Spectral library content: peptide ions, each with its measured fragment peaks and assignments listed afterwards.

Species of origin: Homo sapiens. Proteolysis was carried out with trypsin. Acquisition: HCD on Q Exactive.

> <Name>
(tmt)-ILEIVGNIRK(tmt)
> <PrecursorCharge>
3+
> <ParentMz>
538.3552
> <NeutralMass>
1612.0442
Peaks
mz: 120.081, int: 43
mz: 160.143, int: 19
mz: 167.055, int: 47
mz: 175.119, int: 35
mz: 186.153, int: 52
mz: 188.160, int: 62
mz: 189.136, int: 20
mz: 200.139, int: 19
mz: 215.139, int: 56 = internal-LE-CO
mz: 229.167, int: 46
mz: 230.170, int: 1000 = intact tag
mz: 243.134, int: 153 = internal-LE
mz: 248.181, int: 70
mz: 299.062, int: 104
mz: 301.060, int: 39
mz: 315.259, int: 167 = a1
mz: 323.234, int: 20 = y3++
mz: 343.254, int: 251 = b1
mz: 356.218, int: 69 = internal-LEI
mz: 371.742, int: 57 = y4-NH3++
mz: 376.276, int: 344 = y1
mz: 456.339, int: 146 = b2
mz: 458.301, int: 40 = y6++
mz: 514.843, int: 115 = y7++
mz: 515.349, int: 240 = y2-NH3
mz: 557.386, int: 62 = a3
mz: 579.364, int: 107 = y8++
mz: 585.334, int: 20
mz: 585.381, int: 558 = b3
mz: 619.394, int: 51 = b9++
mz: 627.901, int: 34
mz: 628.396, int: 300
mz: 635.906, int: 295 = y9++
mz: 638.420, int: 19
mz: 671.423, int: 30
mz: 692.450, int: 81
mz: 692.950, int: 86
mz: 698.465, int: 373 = b4
mz: 719.451, int: 41
mz: 719.954, int: 65
mz: 727.966, int: 177
mz: 728.467, int: 364
mz: 729.971, int: 437
mz: 782.472, int: 65
mz: 797.534, int: 88 = b5
mz: 799.499, int: 205 = y5-NH3
mz: 816.526, int: 114 = y5
mz: 854.553, int: 84 = b6
mz: 898.568, int: 75 = y6-NH3
mz: 913.547, int: 49
mz: 915.594, int: 100 = y6
mz: 968.599, int: 67 = b7
mz: 1028.683, int: 86 = y7
mz: 1098.666, int: 49
mz: 1113.684, int: 47
mz: 1116.693, int: 43
mz: 1157.708, int: 84
mz: 1226.767, int: 45
mz: 1229.774, int: 36
mz: 1270.803, int: 65 = y9
mz: 1296.793, int: 81
mz: 1298.799, int: 104
mz: 1302.820, int: 44
mz: 1304.824, int: 81
Reliability: near certain, 99%

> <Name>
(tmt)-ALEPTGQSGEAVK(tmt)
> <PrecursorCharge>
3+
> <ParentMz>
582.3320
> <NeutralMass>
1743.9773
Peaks
mz: 120.081, int: 32
mz: 136.076, int: 42
mz: 141.066, int: 18 = internal-TG-H2O
mz: 145.061, int: 64 = internal-SG
mz: 155.081, int: 19
mz: 159.076, int: 17 = internal-TG
mz: 171.113, int: 34 = internal-AV
mz: 173.149, int: 36
mz: 175.119, int: 47
mz: 181.097, int: 58 = internal-PT-H2O
mz: 186.087, int: 52 = internal-GQ
mz: 187.071, int: 78 = internal-GE
mz: 198.087, int: 38
mz: 199.071, int: 42
mz: 199.108, int: 33 = internal-PT
mz: 201.087, int: 20 = internal-EA
mz: 230.170, int: 415 = intact tag
mz: 238.082, int: 63
mz: 248.181, int: 258
mz: 255.109, int: 33
mz: 256.092, int: 53 = internal-SGE-H2O
mz: 258.109, int: 32 = internal-GEA
mz: 273.212, int: 63 = a1
mz: 274.103, int: 65 = internal-SGE
mz: 301.207, int: 189 = b1
mz: 345.140, int: 18 = internal-SGEA
mz: 348.218, int: 45
mz: 353.211, int: 17
mz: 362.215, int: 48
mz: 371.221, int: 36
mz: 375.273, int: 18
mz: 376.276, int: 798 = y1
mz: 384.188, int: 36 = internal-PTGQ
mz: 386.296, int: 57 = a2
mz: 390.725, int: 36
mz: 399.240, int: 82
mz: 414.291, int: 261 = b2
mz: 421.262, int: 19
mz: 424.146, int: 18
mz: 454.755, int: 31
mz: 475.344, int: 513 = y2
mz: 489.268, int: 38
mz: 495.803, int: 47
mz: 498.269, int: 42
mz: 507.277, int: 19
mz: 515.339, int: 117 = a3
mz: 525.325, int: 17 = b3-H2O
mz: 542.330, int: 46
mz: 543.291, int: 19
mz: 543.334, int: 1000 = b3
mz: 546.382, int: 399 = y3
mz: 640.390, int: 60 = b4
mz: 675.424, int: 118 = y4
mz: 697.405, int: 62
mz: 713.437, int: 60 = a5
mz: 723.424, int: 43 = b5-H2O
mz: 732.445, int: 188 = y5
mz: 741.435, int: 205 = b5
mz: 780.446, int: 53 = b6-H2O
mz: 798.455, int: 130 = b6
mz: 815.482, int: 56
mz: 819.479, int: 115 = y6
mz: 898.519, int: 33 = a7
mz: 926.514, int: 111 = b7
Reliability: near certain, 99%

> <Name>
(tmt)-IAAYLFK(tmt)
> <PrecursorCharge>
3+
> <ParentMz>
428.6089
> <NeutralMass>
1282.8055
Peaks
mz: 120.081, int: 280 = imm. F
mz: 136.076, int: 316 = imm. Y
mz: 188.160, int: 18
mz: 230.170, int: 273 = intact tag
mz: 233.165, int: 21
mz: 249.159, int: 13
mz: 262.175, int: 13 = y2++
mz: 315.260, int: 125 = a1
mz: 329.168, int: 11
mz: 331.255, int: 12
mz: 343.254, int: 249 = b1
mz: 359.028, int: 91
mz: 359.250, int: 16 = y1-NH3
mz: 376.276, int: 637 = y1
mz: 383.354, int: 11
mz: 386.298, int: 40 = a2
mz: 386.615, int: 11
mz: 413.287, int: 13
mz: 414.291, int: 519 = b2
mz: 457.334, int: 141 = a3
mz: 484.325, int: 24
mz: 485.329, int: 1000 = b3
mz: 523.344, int: 672 = y2
mz: 542.275, int: 12
mz: 573.773, int: 14
mz: 620.397, int: 187 = a4
mz: 636.430, int: 82 = y3
mz: 647.652, int: 13
mz: 648.392, int: 478 = b4
mz: 761.472, int: 54 = b5
mz: 801.116, int: 17
Reliability: near certain, 99%

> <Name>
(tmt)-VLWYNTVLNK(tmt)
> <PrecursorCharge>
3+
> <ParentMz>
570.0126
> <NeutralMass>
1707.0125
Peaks
mz: 120.081, int: 62
mz: 136.076, int: 472 = imm. Y
mz: 153.066, int: 43
mz: 155.118, int: 41
mz: 159.092, int: 89 = imm. W
mz: 170.093, int: 32
mz: 173.129, int: 60 = internal-TV-CO
mz: 175.119, int: 36
mz: 176.160, int: 34
mz: 185.165, int: 34
mz: 187.087, int: 36
mz: 198.088, int: 174 = internal-NT-H2O
mz: 201.124, int: 30 = internal-TV
mz: 216.098, int: 64 = internal-NT
mz: 229.167, int: 29
mz: 230.170, int: 657 = intact tag
mz: 248.107, int: 49
mz: 248.181, int: 70
mz: 260.107, int: 32
mz: 269.161, int: 37
mz: 270.145, int: 40
mz: 278.114, int: 63 = internal-YN
mz: 301.244, int: 142 = a1
mz: 314.705, int: 32
mz: 329.239, int: 432 = b1
mz: 343.254, int: 58
mz: 361.151, int: 58
mz: 376.276, int: 453 = y1
mz: 382.239, int: 52
mz: 414.328, int: 62 = a2
mz: 441.317, int: 29
mz: 442.323, int: 926 = b2
mz: 456.339, int: 33
mz: 459.350, int: 52
mz: 473.292, int: 154 = y2-NH3
mz: 490.319, int: 864 = y2
mz: 494.776, int: 83
mz: 499.345, int: 54
mz: 501.287, int: 59
mz: 503.782, int: 50
mz: 511.344, int: 32
mz: 584.414, int: 43
mz: 586.377, int: 50 = y3-NH3
mz: 600.408, int: 185 = a3
mz: 601.340, int: 70
mz: 602.401, int: 53
mz: 603.404, int: 1000 = y3
mz: 627.400, int: 33
mz: 628.403, int: 934 = b3
mz: 650.350, int: 44
mz: 662.408, int: 52
mz: 700.410, int: 93
mz: 702.472, int: 130 = y4
mz: 763.472, int: 102 = a4
mz: 791.466, int: 447 = b4
mz: 797.526, int: 45
mz: 803.521, int: 52 = y5
mz: 813.491, int: 65
mz: 877.515, int: 48 = a5
mz: 905.509, int: 297 = b5
mz: 962.526, int: 46
mz: 978.562, int: 44 = a6
mz: 988.545, int: 214 = b6-H2O
mz: 1006.558, int: 109 = b6
Reliability: near certain, 99%

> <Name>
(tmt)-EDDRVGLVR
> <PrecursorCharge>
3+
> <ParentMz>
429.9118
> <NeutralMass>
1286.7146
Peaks
mz: 120.081, int: 64
mz: 136.076, int: 53
mz: 142.097, int: 61
mz: 143.118, int: 56 = internal-GL-CO
mz: 157.108, int: 58 = y1-H2O
mz: 158.092, int: 282 = y1-NH3
mz: 171.113, int: 50 = internal-GL
mz: 175.119, int: 984 = y1
mz: 188.159, int: 53
mz: 230.170, int: 668 = intact tag
mz: 248.181, int: 433
mz: 255.109, int: 206
mz: 257.161, int: 180 = y2-NH3
mz: 270.181, int: 71 = internal-VGL
mz: 272.135, int: 54 = internal-DR
mz: 274.187, int: 139 = y2
mz: 331.217, int: 165 = a1
mz: 341.721, int: 142 = y6-NH3++
mz: 345.197, int: 64
mz: 350.234, int: 710 = y6++
mz: 359.028, int: 54
mz: 359.190, int: 57
mz: 359.212, int: 337 = b1
mz: 360.029, int: 128
mz: 365.239, int: 83
mz: 373.187, int: 170 = b4++
mz: 376.275, int: 196
mz: 387.271, int: 100 = y3
mz: 398.287, int: 48
mz: 399.235, int: 78 = y7-NH3++
mz: 402.255, int: 217
mz: 407.748, int: 996 = y7++
mz: 411.849, int: 57
mz: 414.248, int: 49
mz: 426.281, int: 65 = y4-H2O
mz: 427.266, int: 49 = y4-NH3
mz: 428.226, int: 61 = internal-DRVG
mz: 444.293, int: 872 = y4
mz: 451.232, int: 223 = b6++
mz: 465.261, int: 118 = y8++
mz: 472.297, int: 72
mz: 474.240, int: 1000 = b2
mz: 493.777, int: 573
mz: 497.354, int: 83
mz: 507.774, int: 222 = b7++
mz: 513.314, int: 134
mz: 517.282, int: 62
mz: 539.339, int: 78
mz: 541.310, int: 166
mz: 543.312, int: 160
mz: 543.361, int: 500 = y5
mz: 553.346, int: 98
mz: 565.795, int: 87
mz: 566.300, int: 127
mz: 588.284, int: 76
mz: 589.267, int: 353 = b3
mz: 606.294, int: 228
mz: 612.383, int: 138
mz: 640.378, int: 67
mz: 658.390, int: 53
mz: 685.335, int: 52
mz: 700.346, int: 61
mz: 728.341, int: 135 = b4-NH3
mz: 912.488, int: 85 = y8-NH3
Reliability: near certain, 99%